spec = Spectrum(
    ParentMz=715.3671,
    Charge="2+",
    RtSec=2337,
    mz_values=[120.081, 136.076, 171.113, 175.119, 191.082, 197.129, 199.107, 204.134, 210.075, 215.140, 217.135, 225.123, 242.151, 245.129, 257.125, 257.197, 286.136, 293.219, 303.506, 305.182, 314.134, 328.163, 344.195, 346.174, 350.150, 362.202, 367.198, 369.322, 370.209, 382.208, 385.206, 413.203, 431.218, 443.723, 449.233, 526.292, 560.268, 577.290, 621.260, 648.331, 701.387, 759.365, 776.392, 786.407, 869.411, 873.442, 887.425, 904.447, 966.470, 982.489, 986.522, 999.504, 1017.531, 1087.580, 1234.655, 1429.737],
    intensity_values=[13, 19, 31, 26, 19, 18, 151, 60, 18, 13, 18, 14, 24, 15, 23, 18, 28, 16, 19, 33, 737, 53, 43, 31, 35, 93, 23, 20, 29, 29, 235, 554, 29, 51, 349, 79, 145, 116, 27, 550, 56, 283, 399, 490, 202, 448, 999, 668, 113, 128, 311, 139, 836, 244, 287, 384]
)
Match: [Formyl]-GLDVIQQAQSGTGK (fairly confident)
PTMs: formylation on the N-terminus; Chemical formula: C59H100N18O23; Monoisotopic mass: 1428.7209 Da; Mass error: -0.9 ppm; Cleavages seen: 11 of 13; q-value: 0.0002
Assigned peaks: 887.425 is y_9-NH3, 1017.531 is y_10, 314.134 is b_3, 904.447 is y_9, 413.203 is b_4, 648.331 is y_7, 776.392 is y_8, 449.233 is y_5, 759.365 is y_8-NH3, 385.206 is a_4, 199.107 is b_2, 560.268 is y_6-NH3, 577.290 is y_6, 362.202 is y_4, 526.292 is b_5, 204.134 is y_2, 328.163 is QQA internal, 443.723 is y_9-H2O²⁺, 344.195 is y_4-H2O, 305.182 is y_3, 171.113 is a_2, 370.209 is IQQ internal, 286.136 is a_3, 242.151 is IQ internal, 257.125 is QQ internal

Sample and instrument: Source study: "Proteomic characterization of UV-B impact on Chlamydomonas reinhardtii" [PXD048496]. The sample was taken from Chlamydomonas reinhardtii. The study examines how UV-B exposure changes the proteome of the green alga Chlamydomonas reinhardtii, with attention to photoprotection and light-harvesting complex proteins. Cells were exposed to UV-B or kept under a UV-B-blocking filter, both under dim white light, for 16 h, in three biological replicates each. Protease: trypsin. Acquisition instrument: Q Exactive HF.